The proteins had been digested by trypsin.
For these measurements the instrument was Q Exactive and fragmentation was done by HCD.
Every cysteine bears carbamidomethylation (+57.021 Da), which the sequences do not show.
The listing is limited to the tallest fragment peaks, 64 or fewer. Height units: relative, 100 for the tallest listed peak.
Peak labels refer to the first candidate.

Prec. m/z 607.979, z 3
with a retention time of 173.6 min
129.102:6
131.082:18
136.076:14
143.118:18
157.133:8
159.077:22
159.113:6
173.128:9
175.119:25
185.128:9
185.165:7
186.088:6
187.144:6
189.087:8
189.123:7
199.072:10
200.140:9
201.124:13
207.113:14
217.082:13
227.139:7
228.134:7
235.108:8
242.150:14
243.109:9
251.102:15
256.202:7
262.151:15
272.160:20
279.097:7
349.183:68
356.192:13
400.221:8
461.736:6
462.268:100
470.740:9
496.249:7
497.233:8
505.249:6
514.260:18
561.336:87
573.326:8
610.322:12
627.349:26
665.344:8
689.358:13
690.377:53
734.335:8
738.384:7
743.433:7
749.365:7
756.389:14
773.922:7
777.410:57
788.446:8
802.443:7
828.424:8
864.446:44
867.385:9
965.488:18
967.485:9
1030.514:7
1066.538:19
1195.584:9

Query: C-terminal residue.
R = arginine.

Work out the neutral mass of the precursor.
The m/z less the proton mass (1.00728), all multiplied by 3, is 1820.915 Da.

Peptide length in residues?
17 amino acid residues.

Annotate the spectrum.
175.119: y1 +R | 262.151: y2 +S | 349.183: y3 +S | 462.268: y4 +L | 561.336: y5 +V | 690.377: y6 +E | 777.410: y7 +S | 864.446: y8 +S | 965.488: y9 +T | 1066.538: y10 +T | 1195.584: y11 +E | 159.077: b2 +SA | 272.160: b3 +I | 400.221: b4 +Q | 514.260: b5 +N | 627.349: b6 +I | 756.389: b7 +E | 496.249: b5-H2O | 497.233: b5-NH3 | 610.322: b6-NH3 | 738.384: b7-H2O | 131.082: a2 | 157.133: int(AI-CO) | 173.128: int(LS-CO) | 185.128: int(AI) | 189.087: int(TS) | 199.072: int(SE-H2O) | 200.140: int(NI-CO) | 201.124: int(LS) | 217.082: int(SE) | 228.134: int(NI) | 242.150: int(IQ) | 243.109: int(QN) | 356.192: int(IQN)

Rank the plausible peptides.
SAIQNIETTSSEVLSSR
Estimated probability: 0.99

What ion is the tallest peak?
What appears at m/z 462.268 is y4, namely the last 4 residues (LSSR), charge 1+.

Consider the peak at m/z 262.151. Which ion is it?
Identity of m/z 262.151: y2 - the last 2 residues (SR), charge 1+.

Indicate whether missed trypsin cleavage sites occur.
None present.